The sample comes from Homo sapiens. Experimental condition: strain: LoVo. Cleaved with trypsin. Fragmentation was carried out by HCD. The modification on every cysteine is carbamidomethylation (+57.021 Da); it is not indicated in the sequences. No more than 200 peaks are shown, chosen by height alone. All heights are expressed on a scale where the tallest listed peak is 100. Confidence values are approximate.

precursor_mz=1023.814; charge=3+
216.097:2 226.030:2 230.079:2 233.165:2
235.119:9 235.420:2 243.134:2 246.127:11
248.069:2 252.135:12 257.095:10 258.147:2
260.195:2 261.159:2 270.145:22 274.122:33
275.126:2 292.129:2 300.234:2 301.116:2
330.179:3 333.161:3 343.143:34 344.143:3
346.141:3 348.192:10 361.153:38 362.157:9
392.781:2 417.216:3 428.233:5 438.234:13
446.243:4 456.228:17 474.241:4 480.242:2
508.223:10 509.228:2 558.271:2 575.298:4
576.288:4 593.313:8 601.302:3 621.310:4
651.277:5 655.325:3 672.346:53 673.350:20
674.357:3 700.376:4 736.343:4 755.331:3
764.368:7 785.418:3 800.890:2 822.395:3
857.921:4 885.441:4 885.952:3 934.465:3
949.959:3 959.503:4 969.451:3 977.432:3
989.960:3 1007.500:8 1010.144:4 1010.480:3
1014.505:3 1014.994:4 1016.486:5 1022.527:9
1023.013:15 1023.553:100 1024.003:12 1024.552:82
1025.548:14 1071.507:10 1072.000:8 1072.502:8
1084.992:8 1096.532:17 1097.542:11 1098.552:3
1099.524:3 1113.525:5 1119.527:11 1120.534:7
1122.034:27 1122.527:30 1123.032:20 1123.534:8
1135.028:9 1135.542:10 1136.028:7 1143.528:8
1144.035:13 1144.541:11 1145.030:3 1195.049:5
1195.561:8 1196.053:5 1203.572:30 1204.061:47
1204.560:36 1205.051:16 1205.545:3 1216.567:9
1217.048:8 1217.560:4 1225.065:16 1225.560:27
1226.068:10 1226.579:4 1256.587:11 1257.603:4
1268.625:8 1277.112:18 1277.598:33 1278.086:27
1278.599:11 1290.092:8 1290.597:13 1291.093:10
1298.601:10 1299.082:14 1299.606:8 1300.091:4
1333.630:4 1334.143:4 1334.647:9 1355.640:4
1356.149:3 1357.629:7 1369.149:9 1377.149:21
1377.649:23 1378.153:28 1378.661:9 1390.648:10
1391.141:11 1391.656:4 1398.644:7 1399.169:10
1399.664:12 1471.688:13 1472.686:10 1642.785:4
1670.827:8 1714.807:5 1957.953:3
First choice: LCSLFYTNEEVAK(carb)NTHCSSLPHYQK
Posterior probability: 0.99
Modifications: carbamylation on K13; Intensity explained: 35%; Cleavages seen: 15 of 24; Organism: Homo sapiens; Neutral mass: 3068.420 Da; Stretches of unproven order: L1-C2, T7-A12, Y23-K25
Identified fragments: 216.097 [internal TN]; 233.165 [internal LF-CO]; 235.119 [internal PH]; 246.127 [a2]; 248.069 [internal CS]; 258.147 [y2-NH3]; 261.159 [internal LF]; 274.122 [b2]; 275.126 [b2 isotope]; 292.129 [internal YQ]; 330.179 [internal SLF-H2O]; 333.161 [a3]; 343.143 [b3-H2O]; 344.143 [b3-H2O isotope]; 348.192 [internal SLF]; 361.153 [b3]; 362.157 [b3 isotope]; 438.234 [y3]; 446.243 [a4]; 456.228 [b4-H2O]; 474.241 [b4]; 480.242 [y8²⁺]; 508.223 [internal CSLF]; 509.228 [internal CSLF isotope]; 558.271 [y4-NH3]; 575.298 [y4]; 593.313 [a5]; 621.310 [b5]; 655.325 [y5-NH3]; 672.346 [y5]; 673.350 [y5 isotope]; 674.357 [y5 2nd isotope]; 736.343 [y12²⁺]; 785.418 [y6]; 959.503 [y8]; 1119.527 [y9]; 1120.534 [y9 isotope]; 1135.028 [y19-NH3²⁺]; 1143.528 [y19²⁺]; 1144.035 [y19²⁺ isotope]; 1144.541 [y19²⁺ 2nd isotope]; 1216.567 [y20-NH3²⁺]; 1225.065 [y20²⁺]; 1225.560 [y20²⁺ isotope]; 1226.068 [y20²⁺ 2nd isotope]; 1226.579 [y20²⁺ 3rd isotope]; 1256.587 [y10]; 1290.092 [y21-NH3²⁺]; 1290.597 [y21-NH3²⁺ isotope]; 1291.093 [y21-NH3²⁺ 2nd isotope]; 1298.601 [y21²⁺]; 1357.629 [y11]; 1398.644 [y23²⁺]; 1471.688 [y12]; 1472.686 [y12 isotope]; 1642.785 [y13]